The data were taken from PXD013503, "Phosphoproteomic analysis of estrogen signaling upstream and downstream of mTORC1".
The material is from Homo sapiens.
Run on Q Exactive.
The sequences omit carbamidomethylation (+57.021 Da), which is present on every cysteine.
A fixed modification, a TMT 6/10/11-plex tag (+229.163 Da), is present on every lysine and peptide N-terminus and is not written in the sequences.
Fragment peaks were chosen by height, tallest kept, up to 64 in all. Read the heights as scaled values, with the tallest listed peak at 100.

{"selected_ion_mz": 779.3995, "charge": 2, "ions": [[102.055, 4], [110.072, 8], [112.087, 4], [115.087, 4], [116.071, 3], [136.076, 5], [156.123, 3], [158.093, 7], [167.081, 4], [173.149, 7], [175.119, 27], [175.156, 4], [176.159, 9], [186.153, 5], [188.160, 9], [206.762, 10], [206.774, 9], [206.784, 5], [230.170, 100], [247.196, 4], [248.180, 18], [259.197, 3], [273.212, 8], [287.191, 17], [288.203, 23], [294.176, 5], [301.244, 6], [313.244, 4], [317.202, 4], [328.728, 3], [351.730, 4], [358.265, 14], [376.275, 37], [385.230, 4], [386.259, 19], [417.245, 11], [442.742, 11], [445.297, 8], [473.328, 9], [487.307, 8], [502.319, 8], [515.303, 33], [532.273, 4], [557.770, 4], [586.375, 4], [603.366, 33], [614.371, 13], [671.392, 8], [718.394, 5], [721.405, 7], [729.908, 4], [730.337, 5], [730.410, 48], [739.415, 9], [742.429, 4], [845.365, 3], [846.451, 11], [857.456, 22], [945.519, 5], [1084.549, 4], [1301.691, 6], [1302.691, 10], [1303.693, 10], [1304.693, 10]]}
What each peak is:
- y1, 376.275
- b1, 287.191
- b2, 386.259
- b3, 515.303
- b4, 614.371
- b5, 671.392
- b6, 742.429
- b7, 857.456
- y2-H3PO4, 445.297
- y3-H3PO4, 502.319
- y4-H3PO4, 603.366
- y5-H3PO4, 718.394
- y7-H3PO4, 846.451
- y8-H3PO4, 945.519
- b10-H3PO4, 1084.549
- a1, 259.197
- a2, 358.265
- a3, 487.307
- a4, 586.375
- parent-H3PO4^2+, 730.410
- imm(E), 102.055
- intact tag, 230.170
Possible peptides:
  GVEVGADTGS(+79.97)K (prob. 98%)
Elemental formula: C57[13C]8H111N14[15N]2O25P | Matched intensity: 57%